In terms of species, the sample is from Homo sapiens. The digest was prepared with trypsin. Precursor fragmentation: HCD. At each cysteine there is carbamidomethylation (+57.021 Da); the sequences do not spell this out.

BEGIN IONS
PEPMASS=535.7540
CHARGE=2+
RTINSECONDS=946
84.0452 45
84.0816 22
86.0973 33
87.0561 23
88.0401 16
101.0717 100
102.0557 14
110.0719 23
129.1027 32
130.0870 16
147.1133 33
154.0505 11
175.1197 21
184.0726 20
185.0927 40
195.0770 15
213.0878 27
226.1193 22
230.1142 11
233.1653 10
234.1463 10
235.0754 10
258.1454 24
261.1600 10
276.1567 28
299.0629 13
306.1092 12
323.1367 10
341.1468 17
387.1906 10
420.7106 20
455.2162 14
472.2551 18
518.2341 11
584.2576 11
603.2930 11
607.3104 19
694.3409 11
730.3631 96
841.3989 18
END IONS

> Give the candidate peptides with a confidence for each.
{"DPQPVEEEK": "high, 95%"}

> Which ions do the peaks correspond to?
immonium E-H2O (84.05); immonium K-NH3 (84.08); a1+ (88.04); immonium Q (101.07); immonium E (102.06); y1-H2O+ (129.10); y1-NH3+ (130.09); y1+ (147.11); a2+ (185.09); b2-H2O+ (195.08); b2+ (213.09); internal PQ (226.12); y2-H2O+ (258.15); y2+ (276.16); b3-H2O+ (323.14); b3+ (341.15); y3-H2O+ (387.19); y7-H2O++ (420.71); internal PVEE (455.22); internal PVEEE (584.26); y6+ (730.36); y7-NH3+ (841.40)

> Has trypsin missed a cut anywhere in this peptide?
Zero missed sites.

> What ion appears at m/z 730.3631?
The ion at m/z 730.3631 is y6+, corresponding to the last 6 residues (PVEEEK), charge 1+.

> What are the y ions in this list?
y1, y2 and y6.

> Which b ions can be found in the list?
b2 and b3.